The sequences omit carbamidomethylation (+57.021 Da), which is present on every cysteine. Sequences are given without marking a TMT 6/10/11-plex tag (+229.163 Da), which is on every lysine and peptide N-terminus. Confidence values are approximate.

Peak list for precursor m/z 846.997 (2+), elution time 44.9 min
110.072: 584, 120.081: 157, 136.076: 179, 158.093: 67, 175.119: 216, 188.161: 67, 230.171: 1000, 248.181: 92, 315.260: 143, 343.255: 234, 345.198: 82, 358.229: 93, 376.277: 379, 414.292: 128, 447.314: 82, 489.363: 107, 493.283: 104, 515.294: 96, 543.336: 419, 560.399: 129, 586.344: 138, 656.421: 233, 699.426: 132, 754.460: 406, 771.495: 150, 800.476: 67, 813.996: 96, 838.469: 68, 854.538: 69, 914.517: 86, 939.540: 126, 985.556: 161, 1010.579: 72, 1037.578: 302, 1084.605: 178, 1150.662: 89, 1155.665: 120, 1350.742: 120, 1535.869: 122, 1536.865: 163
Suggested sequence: LAELPADALGPLQR, 99%
Chemical formula: C73[13C]4H130N19[15N]O22
Matched intensity: 49%
Protein: Insulin-like growth factor-binding protein complex acid labile subunit (IGFALS, P35858)
Species: Homo sapiens
Measured neutral mass: 1691.979 Da
Residues whose order the peaks leave open: P5-D7, L9-Q13
Fragment annotation:
110.072: 584 [?], 120.081: 157 [?], 136.076: 179 [?], 158.093: 67 [y1-NH3], 175.119: 216 [y1], 188.161: 67 [?], 230.171: 1000 [cleaved tag], 248.181: 92 [?], 315.260: 143 [a1], 343.255: 234 [b1], 345.198: 82 [?], 358.229: 93 [?], 376.277: 379 [?], 414.292: 128 [b2], 447.314: 82 [?], 489.363: 107 [?], 493.283: 104 [?], 515.294: 96 [?], 543.336: 419 [b3], 560.399: 129 [?], 586.344: 138 [?], 656.421: 233 [b4], 699.426: 132 [?], 754.460: 406 [y7], 771.495: 150 [?], 800.476: 67 [?], 813.996: 96 [?], 838.469: 68 [?], 854.538: 69 [?], 914.517: 86 [?], 939.540: 126 [b7], 985.556: 161 [?], 1010.579: 72 [b8], 1037.578: 302 [y10], 1084.605: 178 [?], 1150.662: 89 [y11], 1155.665: 120 [?], 1350.742: 120 [y13], 1535.869: 122 [?], 1536.865: 163 [?]

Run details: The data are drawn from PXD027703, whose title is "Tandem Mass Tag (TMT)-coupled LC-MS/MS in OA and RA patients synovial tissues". Source species: Homo sapiens. Experimental condition: run type: fraction series; material: synovial tissue; mixed groups: rheumatoid arthritis pools and osteoarthritis pools; extract: high pH reversed-phase peptide fraction. Protease: trypsin. The spectra come from Q Exactive, and fragmentation was by HCD.